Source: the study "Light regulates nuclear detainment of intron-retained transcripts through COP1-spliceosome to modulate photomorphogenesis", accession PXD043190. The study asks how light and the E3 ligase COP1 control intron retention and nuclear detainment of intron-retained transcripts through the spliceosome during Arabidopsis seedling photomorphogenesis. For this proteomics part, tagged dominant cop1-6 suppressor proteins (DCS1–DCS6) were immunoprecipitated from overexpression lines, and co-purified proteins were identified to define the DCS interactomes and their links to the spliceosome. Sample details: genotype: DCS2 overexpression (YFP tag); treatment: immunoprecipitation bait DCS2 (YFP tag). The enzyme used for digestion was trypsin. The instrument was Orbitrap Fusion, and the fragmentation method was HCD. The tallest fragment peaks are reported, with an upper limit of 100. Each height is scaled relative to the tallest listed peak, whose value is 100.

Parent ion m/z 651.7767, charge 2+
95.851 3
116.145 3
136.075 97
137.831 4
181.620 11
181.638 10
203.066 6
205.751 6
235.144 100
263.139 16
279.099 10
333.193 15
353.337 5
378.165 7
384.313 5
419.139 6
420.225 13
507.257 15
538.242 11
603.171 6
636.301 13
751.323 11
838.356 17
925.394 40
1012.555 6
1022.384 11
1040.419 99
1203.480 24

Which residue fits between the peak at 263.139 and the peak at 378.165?
The interval measures 115.026 and matches aspartate (D), residue mass 115.027.

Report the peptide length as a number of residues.
11 residues in total.

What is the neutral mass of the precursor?
The m/z less the proton mass (1.00728), all multiplied by 2, is 1301.539 Da.

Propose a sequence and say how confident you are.
VYDSSDESSWK
Match confidence: very high, 99%

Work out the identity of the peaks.
136.075 is imm. Y, 203.066 is int(DS), 235.144 is a2, 263.139 is b2, 279.099 is int(YD), 333.193 is y2, 378.165 is b3, 419.139 is int(SSDE), 420.225 is y3, 507.257 is y4, 636.301 is y5, 751.323 is y6, 838.356 is y7, 925.394 is y8, 1040.419 is y9, 1203.480 is y10

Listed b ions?
b2 and b3.

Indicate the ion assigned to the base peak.
The ion a2 accounts for m/z 235.144: the first 2 residues (VY), charge 1+, minus CO.

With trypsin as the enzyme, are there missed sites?
It has none.

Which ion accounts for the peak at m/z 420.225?
The peak at m/z 420.225 belongs to y3, i.e. the last 3 residues (SWK), charge 1+.